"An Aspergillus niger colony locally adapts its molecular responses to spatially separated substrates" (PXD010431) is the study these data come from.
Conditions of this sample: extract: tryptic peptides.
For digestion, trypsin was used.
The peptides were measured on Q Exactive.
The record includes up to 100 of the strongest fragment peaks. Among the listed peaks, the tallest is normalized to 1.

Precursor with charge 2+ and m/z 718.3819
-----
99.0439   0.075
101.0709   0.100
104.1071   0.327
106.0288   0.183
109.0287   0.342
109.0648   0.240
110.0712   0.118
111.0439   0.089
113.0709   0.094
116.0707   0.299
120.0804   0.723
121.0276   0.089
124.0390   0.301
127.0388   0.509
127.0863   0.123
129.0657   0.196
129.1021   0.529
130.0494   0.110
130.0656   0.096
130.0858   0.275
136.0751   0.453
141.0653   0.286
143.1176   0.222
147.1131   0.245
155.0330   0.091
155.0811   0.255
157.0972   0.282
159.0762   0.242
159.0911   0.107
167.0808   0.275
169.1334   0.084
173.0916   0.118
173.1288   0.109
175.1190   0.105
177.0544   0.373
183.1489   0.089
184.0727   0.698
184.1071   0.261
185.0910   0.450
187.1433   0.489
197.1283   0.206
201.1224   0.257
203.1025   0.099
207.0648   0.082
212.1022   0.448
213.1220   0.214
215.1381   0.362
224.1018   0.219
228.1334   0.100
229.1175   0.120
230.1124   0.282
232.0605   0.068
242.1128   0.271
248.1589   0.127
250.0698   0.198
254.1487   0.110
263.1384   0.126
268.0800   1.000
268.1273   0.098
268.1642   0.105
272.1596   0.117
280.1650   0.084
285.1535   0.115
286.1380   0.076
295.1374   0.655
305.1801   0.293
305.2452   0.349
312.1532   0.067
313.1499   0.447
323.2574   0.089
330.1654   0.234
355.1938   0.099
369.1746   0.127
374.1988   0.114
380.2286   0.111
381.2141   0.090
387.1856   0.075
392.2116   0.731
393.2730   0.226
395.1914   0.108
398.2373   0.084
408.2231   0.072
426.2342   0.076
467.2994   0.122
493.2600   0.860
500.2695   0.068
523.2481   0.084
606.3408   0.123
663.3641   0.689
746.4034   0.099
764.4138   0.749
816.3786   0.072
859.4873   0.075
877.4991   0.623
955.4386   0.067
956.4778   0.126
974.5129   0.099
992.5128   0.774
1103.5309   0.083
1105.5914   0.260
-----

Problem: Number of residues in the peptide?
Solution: Residues: 15.

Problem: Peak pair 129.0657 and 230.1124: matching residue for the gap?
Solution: They sit 101.0467 apart, and that matches threonine (T) (residue mass 101.0477).

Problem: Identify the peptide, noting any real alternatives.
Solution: AGTTLDLTGLTSGTK
Confidence: near certain, 99%

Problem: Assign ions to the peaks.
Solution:
mz,ion
101.0709,a2
129.0657,b2
129.1021,y1-H2O
130.0858,y1-NH3
147.1131,y1
212.1022,b3-H2O
230.1124,b3
248.1589,y2
254.1487,int. LTG-H2O
272.1596,int. LTG
305.1801,y3
312.1532,int. TLD-H2O
313.1499,b4-H2O
330.1654,int. TLD
374.1988,y4-H2O
387.1856,int. DLTG
392.2116,y4
426.2342,b5-H2O
493.2600,y5
606.3408,y6
663.3641,y7
746.4034,y8-H2O
764.4138,y8
859.4873,y9-H2O
877.4991,y9
974.5129,y10-H2O
992.5128,y10
1105.5914,y11

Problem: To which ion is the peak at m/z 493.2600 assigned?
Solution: The peak at m/z 493.2600 is the ion y5, which here means the last 5 residues (TSGTK), charge 1+.

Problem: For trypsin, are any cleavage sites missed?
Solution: None were missed.

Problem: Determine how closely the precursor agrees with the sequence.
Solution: m/z calculated: 718.3856. Resulting error: -5.1 ppm.

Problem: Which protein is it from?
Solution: Endopolygalacturonase II (P0CU55), residues 57 to 71 (other genes whose proteins hold it: 2).